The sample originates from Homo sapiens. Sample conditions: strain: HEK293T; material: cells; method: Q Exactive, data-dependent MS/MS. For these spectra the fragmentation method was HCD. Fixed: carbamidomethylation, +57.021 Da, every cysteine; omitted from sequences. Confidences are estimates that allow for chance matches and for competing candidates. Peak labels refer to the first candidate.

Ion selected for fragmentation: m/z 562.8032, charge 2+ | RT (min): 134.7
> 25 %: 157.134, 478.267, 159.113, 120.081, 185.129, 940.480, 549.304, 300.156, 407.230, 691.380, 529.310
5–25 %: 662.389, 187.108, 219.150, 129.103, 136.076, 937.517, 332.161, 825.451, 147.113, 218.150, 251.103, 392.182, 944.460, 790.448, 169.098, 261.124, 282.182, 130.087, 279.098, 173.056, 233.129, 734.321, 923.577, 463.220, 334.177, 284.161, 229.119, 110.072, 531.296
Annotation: y1 147.113, y2 218.150, y4 478.267, y5 549.304, y6 662.389, y7 825.451, y8 940.480, b2 185.129, b3 300.156, b4 463.220, y1-H2O 129.103, y1-NH3 130.087, a2 157.134, internal AP 169.098, internal LD 229.119, internal PY-CO 233.129, internal DY-CO 251.103, internal PY 261.124, internal DY 279.098, internal LAP 282.182, internal APY 332.161, internal LDY 392.182, imm(Y) 136.076
ID: ALDYLAPYAK
Assignment confidence: 99%
Calculated monoisotopic mass: 1123.5914 Da; Matched intensity: 63%; Protein match: 60S ribosome subunit biogenesis protein NIP7 homolog (NIP7, Q9Y221); Organism: Homo sapiens; Neutral mass: 1123.592 Da; Stretches of unproven order: A1-L2, P7-Y8